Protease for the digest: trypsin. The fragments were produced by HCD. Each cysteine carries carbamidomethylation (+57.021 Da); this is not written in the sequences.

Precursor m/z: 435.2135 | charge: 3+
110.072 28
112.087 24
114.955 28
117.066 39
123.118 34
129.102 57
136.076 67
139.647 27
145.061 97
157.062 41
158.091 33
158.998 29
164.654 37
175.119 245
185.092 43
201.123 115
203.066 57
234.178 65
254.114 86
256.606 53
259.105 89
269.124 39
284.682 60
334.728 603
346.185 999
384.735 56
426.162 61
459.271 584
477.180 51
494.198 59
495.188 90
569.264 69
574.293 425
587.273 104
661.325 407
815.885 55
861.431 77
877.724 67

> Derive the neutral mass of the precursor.
The calculation (m/z − 1.00728) × 3 returns 1302.619 Da.

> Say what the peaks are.
m/z 112.087: immonium R-NH3
m/z 117.066: a2
m/z 145.061: b2
m/z 158.091: y1-NH3
m/z 175.119: y1
m/z 185.092: internal PS
m/z 201.123: internal SL
m/z 203.066: internal SD
m/z 259.105: b3
m/z 269.124: internal GNP
m/z 346.185: y3
m/z 426.162: b5-NH3
m/z 459.271: y4
m/z 574.293: y5
m/z 661.325: y6
m/z 861.431: y8

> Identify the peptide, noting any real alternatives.
1. SGNPSSLSDIGNR | 0.99

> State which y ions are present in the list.
y1, y3, y4, y5, y6 and y8.

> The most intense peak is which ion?
For m/z 346.185, the assignment is y3: the last 3 residues (GNR), charge 1+.

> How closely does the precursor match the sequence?
The expected m/z is 435.2127, making the error +1.7 ppm.

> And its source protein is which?
Voltage-dependent L-type calcium channel subunit beta-3 (CACNB3, P54284), residues 138 to 150.